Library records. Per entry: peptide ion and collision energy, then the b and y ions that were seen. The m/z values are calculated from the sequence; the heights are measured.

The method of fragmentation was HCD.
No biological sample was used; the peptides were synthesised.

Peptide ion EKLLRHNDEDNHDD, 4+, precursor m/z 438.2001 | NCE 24
134.045 (rel. 483) (y1)
249.072 (rel. 447) (y2)
336.186 (rel. 294) (b8^3+)
379.200 (rel. 199) (b9^3+)
386.131 (rel. 204) (y3)
389.240 (rel. 176) (b6^2+)
498.219 (rel. 332) (y12^3+)
500.174 (rel. 465) (y4)
503.775 (rel. 269) (b8^2+)
539.585 (rel. 171) (b13^3+)
540.917 (rel. 183) (y13^3+)
615.201 (rel. 999) (y5)
744.243 (rel. 406) (y6)

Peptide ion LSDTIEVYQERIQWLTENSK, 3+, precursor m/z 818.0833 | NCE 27
147.113 (rel. 29) (y1)
201.123 (rel. 176) (b2)
316.150 (rel. 54) (b3)
417.198 (rel. 235) (b4)
530.282 (rel. 59) (b5)
578.278 (rel. 79) (y5)
637.846 (rel. 50) (y10^2+)
702.367 (rel. 116) (y11^2+)
758.393 (rel. 51) (b7)
766.397 (rel. 163) (y12^2+)
847.928 (rel. 539) (y13^2+)
877.441 (rel. 54) (y7)
897.463 (rel. 380) (y14^2+)
961.984 (rel. 999) (y15^2+)
1018.526 (rel. 288) (y16^2+)
1118.584 (rel. 71) (y9)
1126.563 (rel. 328) (y18^2+)
1170.079 (rel. 310) (y19^2+)

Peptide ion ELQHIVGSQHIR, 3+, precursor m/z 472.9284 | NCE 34
175.119 (rel. 999) (y1)
213.135 (rel. 67) (y3^2+)
243.134 (rel. 217) (b2)
288.203 (rel. 327) (y2)
320.680 (rel. 49) (y5^2+)
349.191 (rel. 134) (y6^2+)
398.725 (rel. 132) (y7^2+)
425.262 (rel. 377) (y3)
455.267 (rel. 57) (y8^2+)
508.251 (rel. 51) (b4)
523.796 (rel. 176) (y9^2+)
553.320 (rel. 155) (y4)
565.291 (rel. 48) (b10^2+)
621.336 (rel. 47) (b5)
640.353 (rel. 56) (y5)
697.374 (rel. 644) (y6)
796.442 (rel. 464) (y7)
909.526 (rel. 194) (y8)

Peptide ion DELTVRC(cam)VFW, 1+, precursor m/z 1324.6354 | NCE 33
205.097 (rel. 99) (y1)
245.077 (rel. 493) (b2)
352.166 (rel. 363) (y2)
358.161 (rel. 485) (b3)
459.209 (rel. 999) (b4)
558.277 (rel. 198) (b5)
611.265 (rel. 113) (y4)
714.378 (rel. 786) (b6)
767.366 (rel. 401) (y5)
866.434 (rel. 303) (y6)
874.409 (rel. 184) (b7)
967.482 (rel. 81) (y7)
973.477 (rel. 100) (b8)
1080.566 (rel. 289) (y8)
1120.546 (rel. 138) (b9)
1209.609 (rel. 351) (y9)

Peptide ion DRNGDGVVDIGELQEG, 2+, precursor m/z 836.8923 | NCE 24
333.140 (rel. 349) (y3)
446.225 (rel. 263) (y4)
558.227 (rel. 156) (b5)
614.284 (rel. 391) (b12^2+)
632.289 (rel. 337) (y6)
714.317 (rel. 307) (b7)
734.855 (rel. 225) (b14^2+)
799.376 (rel. 634) (b15^2+)
813.385 (rel. 461) (b8)
928.412 (rel. 561) (b9)
1041.496 (rel. 999) (b10)
1227.560 (rel. 568) (b12)
1340.644 (rel. 560) (b13)

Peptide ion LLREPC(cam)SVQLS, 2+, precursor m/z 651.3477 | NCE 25
106.050 (rel. 30) (y1)
219.134 (rel. 388) (y2)
227.175 (rel. 51) (b2)
347.193 (rel. 174) (y3)
383.277 (rel. 129) (b3)
385.205 (rel. 34) (b6^2+)
428.721 (rel. 132) (b7^2+)
446.261 (rel. 16) (y4)
478.255 (rel. 282) (b8^2+)
512.319 (rel. 133) (b4)
542.284 (rel. 999) (b9^2+)
598.826 (rel. 461) (b10^2+)
609.372 (rel. 27) (b5)
769.403 (rel. 151) (b6)
790.376 (rel. 41) (y7)
856.435 (rel. 240) (b7)
919.419 (rel. 12) (y8)
955.503 (rel. 721) (b8)
1075.520 (rel. 64) (y9)
1083.562 (rel. 821) (b9)
1196.646 (rel. 16) (b10)

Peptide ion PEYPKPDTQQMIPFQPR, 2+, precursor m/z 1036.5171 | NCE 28
175.119 (rel. 51) (y1)
227.103 (rel. 252) (b2)
272.172 (rel. 165) (y2)
390.166 (rel. 215) (b3)
615.314 (rel. 212) (b5)
644.352 (rel. 999) (y5)
729.364 (rel. 78) (y12^2+)
827.393 (rel. 80) (b7)
841.938 (rel. 822) (y14^2+)
888.476 (rel. 76) (y7)
923.469 (rel. 432) (y15^2+)
1245.641 (rel. 193) (y10)
1428.683 (rel. 216) (b12)
1457.721 (rel. 465) (y12)

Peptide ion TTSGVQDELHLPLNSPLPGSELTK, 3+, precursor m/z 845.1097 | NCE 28
147.113 (rel. 44) (y1)
203.103 (rel. 433) (b2)
248.160 (rel. 52) (y2)
290.135 (rel. 18) (b3)
347.156 (rel. 113) (b4)
361.245 (rel. 41) (y3)
366.200 (rel. 146) (y7^2+)
422.742 (rel. 11) (y8^2+)
446.225 (rel. 129) (b5)
471.269 (rel. 161) (y9^2+)
490.287 (rel. 14) (y4)
514.785 (rel. 61) (y10^2+)
534.751 (rel. 52) (b10^2+)
571.806 (rel. 14) (y11^2+)
574.283 (rel. 34) (b6)
591.293 (rel. 59) (b11^2+)
634.341 (rel. 46) (y6)
639.820 (rel. 34) (b12^2+)
676.875 (rel. 257) (y13^2+)
689.310 (rel. 26) (b7)
696.362 (rel. 102) (b13^2+)
731.393 (rel. 999) (y7)
733.417 (rel. 112) (y14^2+)
753.383 (rel. 43) (b14^2+)
796.899 (rel. 120) (b15^2+)
801.946 (rel. 80) (y15^2+)
844.477 (rel. 73) (y8)
858.488 (rel. 57) (y16^2+)
901.968 (rel. 29) (b17^2+)
923.009 (rel. 50) (y17^2+)
931.437 (rel. 22) (b9)
941.530 (rel. 608) (y9)
980.523 (rel. 201) (y18^2+)
1028.562 (rel. 188) (y10)
1044.552 (rel. 307) (y19^2+)
1068.496 (rel. 64) (b10)
1094.086 (rel. 72) (y20^2+)
1122.597 (rel. 200) (y21^2+)
1142.605 (rel. 170) (y11)
1143.584 (rel. 87) (b22^2+)
1166.113 (rel. 621) (y22^2+)
1181.580 (rel. 149) (b11)
1216.637 (rel. 34) (y23^2+)
1255.689 (rel. 38) (y12)
1352.742 (rel. 399) (y13)
1391.717 (rel. 58) (b13)
1465.826 (rel. 36) (y14)
1505.759 (rel. 24) (b14)
1592.792 (rel. 25) (b15)
1602.885 (rel. 18) (y15)

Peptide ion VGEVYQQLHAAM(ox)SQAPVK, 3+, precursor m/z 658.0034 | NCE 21
147.113 (rel. 63) (y1)
157.097 (rel. 177) (b2)
286.140 (rel. 375) (b3)
343.234 (rel. 38) (y3)
385.208 (rel. 174) (b4)
528.269 (rel. 85) (y10^2+)
548.271 (rel. 70) (b5)
563.288 (rel. 48) (b10^2+)
584.811 (rel. 136) (y11^2+)
648.840 (rel. 364) (y12^2+)
672.324 (rel. 38) (b12^2+)
676.330 (rel. 36) (b6)
712.869 (rel. 249) (y13^2+)
776.397 (rel. 42) (y7)
794.401 (rel. 999) (y14^2+)
843.935 (rel. 437) (y15^2+)
847.434 (rel. 38) (y8)
908.457 (rel. 201) (y16^2+)
918.471 (rel. 41) (y9)
936.967 (rel. 568) (y17^2+)